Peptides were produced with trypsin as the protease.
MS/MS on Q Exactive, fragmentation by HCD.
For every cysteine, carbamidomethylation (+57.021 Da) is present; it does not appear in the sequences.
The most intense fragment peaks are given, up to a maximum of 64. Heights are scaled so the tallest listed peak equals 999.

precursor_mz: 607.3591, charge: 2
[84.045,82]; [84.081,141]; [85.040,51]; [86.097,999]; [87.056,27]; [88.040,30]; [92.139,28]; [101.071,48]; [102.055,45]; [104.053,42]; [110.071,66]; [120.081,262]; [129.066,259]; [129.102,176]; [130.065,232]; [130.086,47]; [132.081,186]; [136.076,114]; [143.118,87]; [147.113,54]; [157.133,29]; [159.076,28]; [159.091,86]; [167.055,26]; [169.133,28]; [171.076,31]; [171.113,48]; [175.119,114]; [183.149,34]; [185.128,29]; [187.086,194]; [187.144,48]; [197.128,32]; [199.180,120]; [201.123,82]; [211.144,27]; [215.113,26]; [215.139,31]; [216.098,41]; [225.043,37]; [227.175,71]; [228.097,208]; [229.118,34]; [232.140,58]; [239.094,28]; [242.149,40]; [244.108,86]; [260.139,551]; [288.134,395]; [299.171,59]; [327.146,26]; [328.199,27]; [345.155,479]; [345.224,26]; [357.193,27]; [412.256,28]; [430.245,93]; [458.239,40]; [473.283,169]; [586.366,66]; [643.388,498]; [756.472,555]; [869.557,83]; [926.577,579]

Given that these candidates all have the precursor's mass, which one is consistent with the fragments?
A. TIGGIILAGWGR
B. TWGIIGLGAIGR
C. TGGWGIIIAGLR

B

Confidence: confident, 99%
Explained peaks: 175.119 (y(1)); 232.140 (y(2)); 345.224 (y(3)); 473.283 (y(5)); 586.366 (y(6)); 643.388 (y(7)); 756.472 (y(8)); 869.557 (y(9)); 926.577 (y(10)); 288.134 (b(2)); 345.155 (b(3)); 458.239 (b(4)); 215.113 (y(2)-17); 328.199 (y(3)-17); 327.146 (b(3)-18); 260.139 (a(2)); 430.245 (a(4)); 101.071 (int GA-28); 129.066 (int GA); 143.118 (int GI-28); 157.133 (int AI-28); 171.113 (int GI); 185.128 (int AI); 199.180 (int II-28); 227.175 (int II); 242.149 (int LGA); 244.108 (int WG); 299.171 (int GLGA); 357.193 (int WGI); 86.097 (L/I immonium); 159.091 (W immonium)